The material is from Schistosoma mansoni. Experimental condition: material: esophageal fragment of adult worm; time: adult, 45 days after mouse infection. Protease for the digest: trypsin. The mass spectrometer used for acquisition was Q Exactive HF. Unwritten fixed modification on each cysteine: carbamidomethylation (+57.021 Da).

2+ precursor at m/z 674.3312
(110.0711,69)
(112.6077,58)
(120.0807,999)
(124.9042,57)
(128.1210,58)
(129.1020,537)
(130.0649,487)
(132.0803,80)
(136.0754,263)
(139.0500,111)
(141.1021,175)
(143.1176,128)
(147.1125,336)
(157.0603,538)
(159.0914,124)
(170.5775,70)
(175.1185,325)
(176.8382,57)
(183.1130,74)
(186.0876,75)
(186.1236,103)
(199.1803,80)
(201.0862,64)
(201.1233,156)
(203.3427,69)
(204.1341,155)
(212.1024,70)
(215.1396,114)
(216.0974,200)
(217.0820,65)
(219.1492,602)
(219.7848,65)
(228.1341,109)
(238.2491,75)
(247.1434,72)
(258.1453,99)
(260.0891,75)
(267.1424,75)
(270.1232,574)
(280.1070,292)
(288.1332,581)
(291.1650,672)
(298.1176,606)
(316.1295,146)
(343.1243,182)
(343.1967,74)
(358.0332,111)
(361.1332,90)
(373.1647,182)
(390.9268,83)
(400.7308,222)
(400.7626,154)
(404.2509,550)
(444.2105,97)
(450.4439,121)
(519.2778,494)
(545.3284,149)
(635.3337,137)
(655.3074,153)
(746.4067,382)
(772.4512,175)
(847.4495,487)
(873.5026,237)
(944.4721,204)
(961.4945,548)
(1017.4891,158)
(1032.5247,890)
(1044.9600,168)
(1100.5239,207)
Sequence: EWANTNLDISGK [99%]
Calculated mass: 1346.6466 Da; Cleavages seen: 9 of 11; From protein: Subfamily M3A non-peptidase homologue (M03 family) (A0A3Q0KT12); Residues: 436-447; Precursor neutral mass: 1346.648 Da
Ion assignments: 147.1125 is y1, 204.1341 is y2, 291.1650 is y3, 404.2509 is y4, 519.2778 is y5, 746.4067 is y7, 847.4495 is y8, 961.4945 is y9, 1032.5247 is y10, 316.1295 is b2, 129.1020 is y1-H2O, 186.1236 is y2-H2O, 944.4721 is y9-NH3, 298.1176 is b2-H2O, 288.1332 is a2, 258.1453 is int. ISG, 444.2105 is int. TNLD, 159.0914 is imm. W
Apparently also in the isolation window: SGDTITVQLEGVK (2+), giving 260.0891 is b3, 361.1332 is b4, 545.3284 is y5, 772.4512 is y7, 873.5026 is y8